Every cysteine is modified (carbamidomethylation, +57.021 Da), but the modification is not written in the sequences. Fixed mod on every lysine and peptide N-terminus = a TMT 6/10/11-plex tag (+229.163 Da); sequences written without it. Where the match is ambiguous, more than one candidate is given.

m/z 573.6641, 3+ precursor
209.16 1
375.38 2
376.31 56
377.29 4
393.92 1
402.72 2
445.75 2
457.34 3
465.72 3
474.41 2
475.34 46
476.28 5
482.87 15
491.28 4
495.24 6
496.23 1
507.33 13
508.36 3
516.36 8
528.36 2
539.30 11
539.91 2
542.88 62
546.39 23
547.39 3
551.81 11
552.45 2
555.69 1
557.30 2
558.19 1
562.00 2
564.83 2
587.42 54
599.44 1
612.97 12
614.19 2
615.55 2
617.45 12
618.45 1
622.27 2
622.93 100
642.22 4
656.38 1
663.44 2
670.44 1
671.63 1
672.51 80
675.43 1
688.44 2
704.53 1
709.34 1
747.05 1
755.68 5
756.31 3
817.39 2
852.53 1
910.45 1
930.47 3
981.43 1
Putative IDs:
  PTMEEITAAAVK | 99%
Precursor error: +0.9 ppm
Bonds covered: 5 of 11
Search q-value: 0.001
Residues the ladder does not order: P1-I6, T7-A8
Peak labels:
y1: 376.31
y1 isotope: 377.29
b6²⁺: 465.72
y2: 475.34
y2 isotope: 476.28
b7-H2O²⁺ or y8-H2O²⁺: 507.33
y3-H2O: 528.36
b8-H2O²⁺: 542.88
y3: 546.39
y3 isotope: 547.39
b8²⁺: 551.81
b9²⁺: 587.42
y4: 617.45
y4 isotope: 618.45
b10²⁺: 622.93
b11²⁺: 672.51
b6: 930.47

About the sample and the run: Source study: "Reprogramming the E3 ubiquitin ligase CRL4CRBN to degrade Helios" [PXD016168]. Species of origin: Homo sapiens. Experimental condition: run type: fraction series; strain: Jurkat; material: cells; health: T-cell acute lymphoblastic leukemia cell line; time: 4 hours; tmt channels: vehicle (DMSO) x3, ALV1 1 µM, ALV2 1 µM; fraction: 1. The digest was prepared with trypsin. Run on Orbitrap Fusion Lumos, fragmented with CID. Fragment m/z values are accurate only to about 0.5.